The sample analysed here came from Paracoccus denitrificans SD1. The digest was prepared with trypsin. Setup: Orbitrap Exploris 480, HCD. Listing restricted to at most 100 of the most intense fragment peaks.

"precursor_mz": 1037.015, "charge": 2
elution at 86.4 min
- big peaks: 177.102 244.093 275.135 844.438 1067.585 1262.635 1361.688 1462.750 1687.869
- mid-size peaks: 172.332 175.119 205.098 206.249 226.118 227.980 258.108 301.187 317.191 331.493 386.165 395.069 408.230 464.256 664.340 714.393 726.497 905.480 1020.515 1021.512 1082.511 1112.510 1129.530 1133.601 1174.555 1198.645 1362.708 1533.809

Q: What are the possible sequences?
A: AADQPGATVELDQIAEFAAR
Confidence in the match: 0.99

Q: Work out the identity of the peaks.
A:
175.119	y1
226.118	int(QP)
244.093	int(DQ)
258.108	b3
317.191	y3
386.165	b4
464.256	y4
664.340	y6
844.438	y16^2+
905.480	y8
1020.515	y9
1021.512	y9 iso1
1133.601	y10
1262.635	y11
1361.688	y12
1462.750	y13
1533.809	y14
1687.869	y16

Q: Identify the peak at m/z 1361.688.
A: What appears at m/z 1361.688 is y12, namely the last 12 residues (VELDQIAEFAAR), charge 1+.